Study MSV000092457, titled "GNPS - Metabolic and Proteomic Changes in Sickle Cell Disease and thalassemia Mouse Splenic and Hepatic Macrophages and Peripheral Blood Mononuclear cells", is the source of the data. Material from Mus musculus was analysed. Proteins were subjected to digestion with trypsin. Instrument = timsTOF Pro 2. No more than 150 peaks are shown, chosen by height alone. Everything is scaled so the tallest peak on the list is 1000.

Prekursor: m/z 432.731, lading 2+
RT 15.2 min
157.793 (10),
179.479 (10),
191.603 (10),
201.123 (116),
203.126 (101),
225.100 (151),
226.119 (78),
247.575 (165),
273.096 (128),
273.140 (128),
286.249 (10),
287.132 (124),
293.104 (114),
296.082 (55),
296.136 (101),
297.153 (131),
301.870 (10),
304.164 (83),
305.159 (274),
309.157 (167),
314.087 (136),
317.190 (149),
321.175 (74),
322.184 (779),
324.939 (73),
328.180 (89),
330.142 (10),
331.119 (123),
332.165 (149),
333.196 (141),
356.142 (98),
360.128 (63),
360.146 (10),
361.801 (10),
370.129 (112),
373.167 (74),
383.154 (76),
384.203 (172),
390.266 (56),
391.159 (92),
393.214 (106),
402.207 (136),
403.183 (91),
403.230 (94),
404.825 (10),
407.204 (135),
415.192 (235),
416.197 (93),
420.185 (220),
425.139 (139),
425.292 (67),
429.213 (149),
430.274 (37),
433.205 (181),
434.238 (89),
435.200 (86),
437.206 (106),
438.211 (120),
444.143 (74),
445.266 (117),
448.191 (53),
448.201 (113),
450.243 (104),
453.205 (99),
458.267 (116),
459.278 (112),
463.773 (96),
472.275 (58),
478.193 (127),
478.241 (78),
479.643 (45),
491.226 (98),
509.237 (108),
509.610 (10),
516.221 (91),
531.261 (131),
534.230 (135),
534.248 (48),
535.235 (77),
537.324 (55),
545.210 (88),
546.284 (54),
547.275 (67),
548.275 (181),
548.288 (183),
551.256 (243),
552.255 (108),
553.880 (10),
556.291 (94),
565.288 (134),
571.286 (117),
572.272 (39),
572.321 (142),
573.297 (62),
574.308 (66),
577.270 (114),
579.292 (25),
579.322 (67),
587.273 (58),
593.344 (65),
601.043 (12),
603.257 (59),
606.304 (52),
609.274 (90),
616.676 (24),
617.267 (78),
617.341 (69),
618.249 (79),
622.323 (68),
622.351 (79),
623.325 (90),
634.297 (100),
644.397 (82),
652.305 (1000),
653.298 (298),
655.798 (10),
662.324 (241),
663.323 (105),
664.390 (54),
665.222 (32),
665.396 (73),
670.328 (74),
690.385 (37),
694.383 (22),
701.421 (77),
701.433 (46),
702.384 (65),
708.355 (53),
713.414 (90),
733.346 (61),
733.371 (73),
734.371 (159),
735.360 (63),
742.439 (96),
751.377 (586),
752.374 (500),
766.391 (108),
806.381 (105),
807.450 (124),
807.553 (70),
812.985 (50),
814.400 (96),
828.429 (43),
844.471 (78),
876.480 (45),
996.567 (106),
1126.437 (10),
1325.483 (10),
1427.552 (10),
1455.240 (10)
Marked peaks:
mz,ion
322.184,y2
437.206,y3
551.256,y4
652.305,y5
751.377,y6
305.159,y2-NH3
420.185,y3-NH3
534.230,y4-NH3
634.297,y5-H2O
733.371,y6-H2O
478.193,internal TNDF
535.235,y4-NH3+i
552.255,y4+i
752.374,y6+i
Candidate: IVTNDFR
Confidence in the match: 98%
Molecular formula: C38H61N11O12
Calculated mass: 863.4501 Da
Bond coverage: 5 of 6